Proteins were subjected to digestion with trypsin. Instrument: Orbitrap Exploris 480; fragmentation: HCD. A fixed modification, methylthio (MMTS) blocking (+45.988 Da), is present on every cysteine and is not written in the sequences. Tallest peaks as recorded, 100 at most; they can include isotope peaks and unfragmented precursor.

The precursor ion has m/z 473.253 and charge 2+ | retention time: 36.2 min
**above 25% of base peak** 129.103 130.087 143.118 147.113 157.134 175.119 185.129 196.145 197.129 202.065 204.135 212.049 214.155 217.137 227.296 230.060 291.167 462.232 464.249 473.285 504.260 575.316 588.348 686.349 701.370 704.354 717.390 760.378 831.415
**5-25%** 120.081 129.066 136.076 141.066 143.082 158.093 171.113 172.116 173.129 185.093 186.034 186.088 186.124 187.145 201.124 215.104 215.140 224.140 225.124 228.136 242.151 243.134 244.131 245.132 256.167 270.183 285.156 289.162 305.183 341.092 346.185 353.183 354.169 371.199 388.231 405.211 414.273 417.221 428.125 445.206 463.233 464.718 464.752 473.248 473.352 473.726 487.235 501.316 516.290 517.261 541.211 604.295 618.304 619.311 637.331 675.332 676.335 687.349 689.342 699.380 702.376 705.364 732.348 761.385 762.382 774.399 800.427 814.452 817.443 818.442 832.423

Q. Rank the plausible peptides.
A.
- QLELGNSGK | 0.99

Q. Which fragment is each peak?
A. 462.23 -> y5, 464.25 -> prec-H2O^2, 129.10 -> y1-H2O, 575.32 -> y6, 704.35 -> y7, 147.11 -> y1, 291.17 -> y3, 214.16 -> a2, 204.14 -> y2, 130.09 -> y1-NH3, 686.35 -> y7-H2O, 225.12 -> b2-NH3, 464.75 -> prec-H2O^2 M+1, 224.14 -> b2-H2O, 353.18 -> b3-H2O, 705.36 -> y7 M+1, 637.33 -> b6-H2O, 463.23 -> y5 M+1, 817.44 -> y8, 405.21 -> y4, 445.21 -> y5-NH3, 186.12 -> y2-H2O, 687.35 -> y7-H2O M+1, 285.16 -> int(LGN), 354.17 -> b3-NH3, 242.15 -> b2

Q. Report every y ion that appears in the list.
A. y1, y2, y3, y4, y5, y6, y7 and y8.

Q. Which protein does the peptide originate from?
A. Large ribosomal subunit protein uL30z (RPL7A, Q9SAI5), residues 33 to 41; number of other genes with the same peptide: 1.